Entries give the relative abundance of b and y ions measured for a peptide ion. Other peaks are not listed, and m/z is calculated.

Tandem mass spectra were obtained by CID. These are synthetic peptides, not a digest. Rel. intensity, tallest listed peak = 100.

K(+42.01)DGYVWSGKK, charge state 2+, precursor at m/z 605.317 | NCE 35
1) 275.208:3.0 "y2"
2) 286.140:29.0 "b2"
3) 332.229:8.0 "y3"
4) 343.161:13.0 "b3"
5) 419.261:28.0 "y4"
6) 462.751:9.0 "y8++"
7) 506.225:15.0 "b4"
8) 520.264:3.0 "y9++"
9) 704.409:44.0 "y6"
10) 791.372:10.0 "b6"
11) 867.472:11.0 "y7"
12) 878.404:4.0 "b7"
13) 924.494:100.0 "y8"
14) 935.426:2.0 "b8"
15) 1039.521:20.0 "y9"
16) 1063.521:12.0 "b9"

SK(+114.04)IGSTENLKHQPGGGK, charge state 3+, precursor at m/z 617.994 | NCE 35
1) 261.156:1.0 "y3"
2) 330.177:15.0 "b2"
3) 340.677:4.0 "y7++"
4) 415.230:12.0 "y5"
5) 443.261:22.0 "b3"
6) 461.267:1.0 "y9++"
7) 500.283:2.0 "b4"
8) 518.288:3.0 "y10++"
9) 522.770:1.0 "b9++"
10) 543.289:2.0 "y6"
11) 582.810:8.0 "y11++"
12) 587.315:3.0 "b5"
13) 633.333:3.0 "y12++"
14) 676.849:8.0 "y13++"
15) 680.347:10.0 "y7"
16) 688.362:2.0 "b6"
17) 705.360:66.0 "y14++"
18) 719.376:8.0 "b12++"
19) 761.902:100.0 "y15++"
20) 796.413:3.0 "b14++"
21) 808.442:3.0 "y8"
22) 817.405:2.0 "b7"
23) 824.924:1.0 "b15++"
24) 853.434:3.0 "b16++"
25) 1044.532:2.0 "b9"

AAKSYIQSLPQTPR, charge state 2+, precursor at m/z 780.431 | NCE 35
1) 271.176:2.0 "b3"
2) 272.172:5.0 "y2"
3) 358.208:3.0 "b4"
4) 373.219:3.0 "y3"
5) 501.278:2.0 "y4"
6) 520.298:1.0 "y9++"
7) 521.272:6.0 "b5"
8) 594.325:9.0 "b11++"
9) 598.331:100.0 "y5"
10) 601.830:1.0 "y10++"
11) 634.356:17.0 "b6"
12) 693.375:1.0 "b13++"
13) 709.394:21.0 "y12++"
14) 711.415:14.0 "y6"
15) 744.912:7.0 "y13++"
16) 762.414:27.0 "b7"
17) 798.447:27.0 "y7"
18) 849.446:7.0 "b8"
19) 926.505:35.0 "y8"
20) 962.531:46.0 "b9"
21) 1039.589:22.0 "y9"
22) 1059.583:2.0 "b10"
23) 1187.642:4.0 "b11"
24) 1202.653:14.0 "y10"
25) 1288.690:7.0 "b12"
26) 1289.685:23.0 "y11"
27) 1385.742:2.0 "b13"